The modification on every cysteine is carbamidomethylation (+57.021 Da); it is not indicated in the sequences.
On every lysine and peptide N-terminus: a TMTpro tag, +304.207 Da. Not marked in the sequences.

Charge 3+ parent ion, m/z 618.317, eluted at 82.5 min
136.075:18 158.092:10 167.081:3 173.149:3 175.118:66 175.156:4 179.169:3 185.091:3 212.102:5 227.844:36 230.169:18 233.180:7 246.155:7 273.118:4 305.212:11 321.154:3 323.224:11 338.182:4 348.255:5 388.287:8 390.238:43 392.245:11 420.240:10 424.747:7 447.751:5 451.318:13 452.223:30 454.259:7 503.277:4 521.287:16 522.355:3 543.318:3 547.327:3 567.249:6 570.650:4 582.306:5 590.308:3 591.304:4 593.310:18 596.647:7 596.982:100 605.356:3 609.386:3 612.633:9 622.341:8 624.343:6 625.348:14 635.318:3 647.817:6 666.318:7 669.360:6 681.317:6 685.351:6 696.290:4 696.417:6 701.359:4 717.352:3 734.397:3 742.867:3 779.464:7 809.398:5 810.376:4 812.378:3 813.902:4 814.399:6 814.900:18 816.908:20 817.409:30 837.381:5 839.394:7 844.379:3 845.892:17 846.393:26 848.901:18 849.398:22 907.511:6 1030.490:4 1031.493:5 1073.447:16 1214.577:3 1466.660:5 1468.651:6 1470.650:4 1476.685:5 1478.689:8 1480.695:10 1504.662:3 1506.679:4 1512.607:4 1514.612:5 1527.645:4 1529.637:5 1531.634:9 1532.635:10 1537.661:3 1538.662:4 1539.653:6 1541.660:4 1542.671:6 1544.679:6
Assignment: DM[Oxidation]TGKEDNYR, more likely than not, 80% or DTM[Oxidation]GKEDNYR, less likely, 15%
The order of two neighbouring residues is in doubt.
Assigned peaks, assuming the first: 175.118 is y1; 338.182 is y2; 452.223 is y3; 567.249 is y4; 696.290 is y5; 593.310 is y7++; 717.352 is y9++; 420.240 is b1; 701.359 is b7++; 158.092 is y1-NH3; 321.154 is y2-NH3; 635.318 is y8-NH3++; 685.351 is y9-CH4SO++; 503.277 is b2-CH4SO; 392.245 is a1; 596.982 is precursor-CH4SO+++; 612.633 is precursor-NH3+++; 734.397 is internal-GKED; 136.075 is Imm-Y; 305.212 is cleaved tag

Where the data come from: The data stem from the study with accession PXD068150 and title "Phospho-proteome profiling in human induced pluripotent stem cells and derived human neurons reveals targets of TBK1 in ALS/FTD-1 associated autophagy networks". Taxon: Homo sapiens. The sample: method: TMTpro 18-plex, Orbitrap HCD MS2. The proteins underwent trypsin digestion. Fragmentation by HCD.